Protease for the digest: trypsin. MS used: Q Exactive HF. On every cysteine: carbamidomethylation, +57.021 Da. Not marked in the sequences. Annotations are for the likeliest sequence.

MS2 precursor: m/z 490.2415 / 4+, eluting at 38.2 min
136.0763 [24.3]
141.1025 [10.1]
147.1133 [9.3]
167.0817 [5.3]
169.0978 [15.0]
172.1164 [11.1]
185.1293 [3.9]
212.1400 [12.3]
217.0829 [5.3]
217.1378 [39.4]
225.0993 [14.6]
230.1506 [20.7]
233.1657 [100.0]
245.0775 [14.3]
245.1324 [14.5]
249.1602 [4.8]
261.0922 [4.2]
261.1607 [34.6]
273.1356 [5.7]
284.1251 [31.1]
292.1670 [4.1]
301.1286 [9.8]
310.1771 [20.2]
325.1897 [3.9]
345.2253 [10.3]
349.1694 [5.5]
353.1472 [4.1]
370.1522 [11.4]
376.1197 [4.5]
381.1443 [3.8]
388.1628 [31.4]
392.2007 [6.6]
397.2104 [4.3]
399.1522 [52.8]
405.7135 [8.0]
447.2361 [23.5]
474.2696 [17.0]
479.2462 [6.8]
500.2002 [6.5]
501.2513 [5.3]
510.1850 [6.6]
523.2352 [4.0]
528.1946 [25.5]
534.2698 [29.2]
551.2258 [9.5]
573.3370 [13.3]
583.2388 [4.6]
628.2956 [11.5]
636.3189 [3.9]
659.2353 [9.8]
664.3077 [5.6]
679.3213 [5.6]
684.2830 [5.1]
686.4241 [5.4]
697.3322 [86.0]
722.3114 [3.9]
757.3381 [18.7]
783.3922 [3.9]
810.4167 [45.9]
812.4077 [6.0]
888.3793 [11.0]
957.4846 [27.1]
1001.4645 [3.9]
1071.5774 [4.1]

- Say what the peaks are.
  y1 (147.1133), y2 (310.1771), y3 (447.2361), y4 (534.2698), y5 (697.3322), y5²⁺ (349.1694), y6 (810.4167), y6²⁺ (405.7135), y7 (957.4846), y7²⁺ (479.2462), b2 (230.1506), b6 (628.2956), b7 (757.3381), b8 (888.3793), b9 (1001.4645), y2-H2O (292.1670), y5-H2O (679.3213), b2-H2O (212.1400), int. PAD (284.1251), int. YSH-H2O (370.1522), int. DEM (376.1197), int. YSH (388.1628), int. MLF (392.2007), int. PADD (399.1522), int. PADDE (528.1946), int. YSHY (551.2258), int. PADDEM (659.2353), imm(Y) (136.0763)

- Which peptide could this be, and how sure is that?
  TKPADDEMLFIYSHYK
Reliability: very strong, 99%
Probably mixed in: APQVSTPTLVEIGR (3+), giving b2 (169.0978), y3 (345.2253), y4 (474.2696), y5 (573.3370), y6 (686.4241)